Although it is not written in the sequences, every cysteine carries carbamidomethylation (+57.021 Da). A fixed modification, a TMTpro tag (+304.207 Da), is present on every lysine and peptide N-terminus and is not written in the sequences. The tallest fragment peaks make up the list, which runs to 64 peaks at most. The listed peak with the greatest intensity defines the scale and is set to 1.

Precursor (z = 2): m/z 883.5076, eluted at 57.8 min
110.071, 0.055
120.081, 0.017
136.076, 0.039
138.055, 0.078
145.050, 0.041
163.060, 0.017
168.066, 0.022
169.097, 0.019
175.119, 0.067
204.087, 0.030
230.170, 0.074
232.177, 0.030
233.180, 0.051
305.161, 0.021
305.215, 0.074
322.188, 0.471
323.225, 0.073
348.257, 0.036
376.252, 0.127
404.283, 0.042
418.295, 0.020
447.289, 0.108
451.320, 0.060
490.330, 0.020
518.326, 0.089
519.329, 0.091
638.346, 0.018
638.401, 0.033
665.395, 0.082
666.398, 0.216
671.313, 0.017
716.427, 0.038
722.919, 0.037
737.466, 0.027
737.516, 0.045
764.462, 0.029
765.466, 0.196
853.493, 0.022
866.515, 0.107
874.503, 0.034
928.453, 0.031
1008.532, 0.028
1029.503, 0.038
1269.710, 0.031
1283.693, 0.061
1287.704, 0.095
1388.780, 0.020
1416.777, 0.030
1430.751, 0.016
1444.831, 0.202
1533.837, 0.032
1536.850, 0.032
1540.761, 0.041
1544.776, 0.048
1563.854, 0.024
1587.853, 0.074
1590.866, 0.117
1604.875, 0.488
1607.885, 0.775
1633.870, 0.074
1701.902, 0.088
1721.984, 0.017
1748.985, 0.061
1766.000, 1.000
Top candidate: KTGSISFDFR
Estimated confidence: 99%
Theoretical neutral mass: 1765.0020 Da | Intensity explained: 34% | Bonds covered: 5 of 9 | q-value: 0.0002 | Precursor neutral mass: 1765.001 Da | Order not fixed by the main ion series: G3-I5, S6-D8
Assignments:
110.071, 0.055 <n/a>
120.081, 0.017 <F immonium>
136.076, 0.039 <n/a>
138.055, 0.078 <n/a>
145.050, 0.041 <n/a>
163.060, 0.017 <n/a>
168.066, 0.022 <n/a>
169.097, 0.019 <n/a>
175.119, 0.067 <y1>
204.087, 0.030 <n/a>
230.170, 0.074 <n/a>
232.177, 0.030 <n/a>
233.180, 0.051 <n/a>
305.161, 0.021 <y2-NH3>
305.215, 0.074 <tag ion>
322.188, 0.471 <y2>
323.225, 0.073 <n/a>
348.257, 0.036 <n/a>
376.252, 0.127 <n/a>
404.283, 0.042 <n/a>
418.295, 0.020 <n/a>
447.289, 0.108 <n/a>
451.320, 0.060 <n/a>
490.330, 0.020 <n/a>
518.326, 0.089 <n/a>
519.329, 0.091 <n/a>
638.346, 0.018 <n/a>
638.401, 0.033 <n/a>
665.395, 0.082 <n/a>
666.398, 0.216 <n/a>
671.313, 0.017 <y5>
716.427, 0.038 <n/a>
722.919, 0.037 <b8++>
737.466, 0.027 <n/a>
737.516, 0.045 <b1>
764.462, 0.029 <n/a>
765.466, 0.196 <n/a>
853.493, 0.022 <n/a>
866.515, 0.107 <n/a>
874.503, 0.034 <precursor-H2O++>
928.453, 0.031 <y8>
1008.532, 0.028 <n/a>
1029.503, 0.038 <y9>
1269.710, 0.031 <n/a>
1283.693, 0.061 <n/a>
1287.704, 0.095 <n/a>
1388.780, 0.020 <n/a>
1416.777, 0.030 <n/a>
1430.751, 0.016 <n/a>
1444.831, 0.202 <b8>
1533.837, 0.032 <n/a>
1536.850, 0.032 <n/a>
1540.761, 0.041 <n/a>
1544.776, 0.048 <n/a>
1563.854, 0.024 <n/a>
1587.853, 0.074 <n/a>
1590.866, 0.117 <n/a>
1604.875, 0.488 <n/a>
1607.885, 0.775 <n/a>
1633.870, 0.074 <n/a>
1701.902, 0.088 <n/a>
1721.984, 0.017 <n/a>
1748.985, 0.061 <n/a>
1766.000, 1.000 <precursor>

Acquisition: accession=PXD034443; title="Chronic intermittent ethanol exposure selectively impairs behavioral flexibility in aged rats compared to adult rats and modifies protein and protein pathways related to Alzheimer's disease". Sample source (organism): Rattus norvegicus. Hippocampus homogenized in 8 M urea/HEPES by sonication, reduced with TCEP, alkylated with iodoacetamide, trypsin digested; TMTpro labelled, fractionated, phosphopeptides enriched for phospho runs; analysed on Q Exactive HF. Experimental condition: material: hippocampus; time: aged (70 weeks old at start); tmt mix: ethanol gavage and water gavage rats; fraction: 16. For digestion, trypsin was used. MS instrument: Q Exactive HF.